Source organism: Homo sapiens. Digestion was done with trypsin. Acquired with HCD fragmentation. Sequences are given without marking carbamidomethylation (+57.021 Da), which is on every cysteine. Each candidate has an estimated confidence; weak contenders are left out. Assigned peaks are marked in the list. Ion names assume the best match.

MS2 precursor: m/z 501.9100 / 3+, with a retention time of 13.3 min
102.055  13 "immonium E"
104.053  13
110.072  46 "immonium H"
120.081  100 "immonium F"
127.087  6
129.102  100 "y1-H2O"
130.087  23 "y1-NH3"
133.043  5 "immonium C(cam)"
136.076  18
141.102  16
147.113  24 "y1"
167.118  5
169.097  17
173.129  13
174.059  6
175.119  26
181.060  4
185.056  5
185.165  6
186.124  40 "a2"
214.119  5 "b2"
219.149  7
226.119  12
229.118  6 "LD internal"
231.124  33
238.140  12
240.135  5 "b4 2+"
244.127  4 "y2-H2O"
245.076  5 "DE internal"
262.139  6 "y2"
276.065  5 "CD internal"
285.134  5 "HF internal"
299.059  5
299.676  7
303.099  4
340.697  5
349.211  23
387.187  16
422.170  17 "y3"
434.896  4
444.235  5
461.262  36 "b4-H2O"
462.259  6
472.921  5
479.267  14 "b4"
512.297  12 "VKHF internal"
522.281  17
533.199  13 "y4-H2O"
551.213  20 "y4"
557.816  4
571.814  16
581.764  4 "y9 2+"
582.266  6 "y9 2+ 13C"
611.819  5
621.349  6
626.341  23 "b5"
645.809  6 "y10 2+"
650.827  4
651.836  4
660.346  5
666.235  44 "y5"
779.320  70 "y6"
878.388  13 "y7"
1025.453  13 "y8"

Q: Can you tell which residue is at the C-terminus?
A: K (lysine).

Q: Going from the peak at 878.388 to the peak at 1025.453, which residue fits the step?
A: The two peaks differ by 147.065; this matches phenylalanine (F), residue mass 147.068.

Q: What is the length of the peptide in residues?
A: A total of 12 residues.

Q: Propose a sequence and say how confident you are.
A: NVKHFVLDECDK
P(correct): 90%

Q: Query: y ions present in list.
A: y1, y2, y3, y4, y5, y6, y7, y8, y9 and y10.

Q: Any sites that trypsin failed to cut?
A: 1, namely after K3.

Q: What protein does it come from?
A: ATP-dependent RNA helicase DDX39A (DDX39A, O00148), residues 188 to 199.